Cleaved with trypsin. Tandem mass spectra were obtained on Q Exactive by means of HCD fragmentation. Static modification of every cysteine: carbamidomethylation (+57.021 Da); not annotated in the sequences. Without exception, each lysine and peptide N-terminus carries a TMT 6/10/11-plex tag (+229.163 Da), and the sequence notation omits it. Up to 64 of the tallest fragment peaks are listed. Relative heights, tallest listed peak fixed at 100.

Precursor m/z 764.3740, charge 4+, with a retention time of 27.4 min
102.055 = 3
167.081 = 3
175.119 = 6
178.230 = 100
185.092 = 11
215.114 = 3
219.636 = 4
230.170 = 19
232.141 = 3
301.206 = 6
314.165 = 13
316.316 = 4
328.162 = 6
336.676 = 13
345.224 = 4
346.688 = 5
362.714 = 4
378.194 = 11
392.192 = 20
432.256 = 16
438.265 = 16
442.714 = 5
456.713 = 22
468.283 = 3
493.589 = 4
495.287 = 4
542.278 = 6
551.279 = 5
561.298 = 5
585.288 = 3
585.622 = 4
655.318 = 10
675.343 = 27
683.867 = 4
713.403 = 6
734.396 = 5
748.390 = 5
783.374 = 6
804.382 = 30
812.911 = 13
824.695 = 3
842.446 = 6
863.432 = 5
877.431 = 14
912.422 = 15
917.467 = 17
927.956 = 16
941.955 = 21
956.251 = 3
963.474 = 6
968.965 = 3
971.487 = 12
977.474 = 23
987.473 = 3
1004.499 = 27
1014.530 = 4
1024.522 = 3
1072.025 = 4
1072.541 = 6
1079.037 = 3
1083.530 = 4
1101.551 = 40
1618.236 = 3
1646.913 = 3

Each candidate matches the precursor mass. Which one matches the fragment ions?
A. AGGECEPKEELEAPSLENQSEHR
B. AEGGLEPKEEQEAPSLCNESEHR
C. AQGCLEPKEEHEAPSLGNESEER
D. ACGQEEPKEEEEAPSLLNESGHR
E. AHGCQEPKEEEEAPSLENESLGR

Candidate E. Looking at matched b and y ions, we get 2 for A, 2 for B, 2 for C, 3 for D and 29 for E.

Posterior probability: 0.99
Explained peaks:
175.119	y1+
232.141	y2+
345.224	y3+
432.256	y4+
561.298	y5+
675.343	y6+
804.382	y7+
917.467	y8+
1004.499	y9+
1101.551	y10+
551.279	y10++
301.206	b1+
438.265	b2+
219.636	b2++
495.287	b3+
655.318	b4+
328.162	b4++
783.374	b5+
392.192	b5++
912.422	b6+
456.713	b6++
683.867	b8++
748.390	b9++
812.911	b10++
542.278	b10+++
877.431	b11++
585.288	b11+++
941.955	b12++
977.474	b13++
215.114	y2-NH3+
987.473	y9-NH3+
1083.530	y10-H2O+
968.965	b13-NH3++
167.081	int(PS-H2O)
185.092	int(PS)
713.403	int(EPKE)
842.446	int(PKEEE)
971.487	int(PKEEEE)
102.055	immonium E
230.170	intact tag
585.622	b11+++ isotope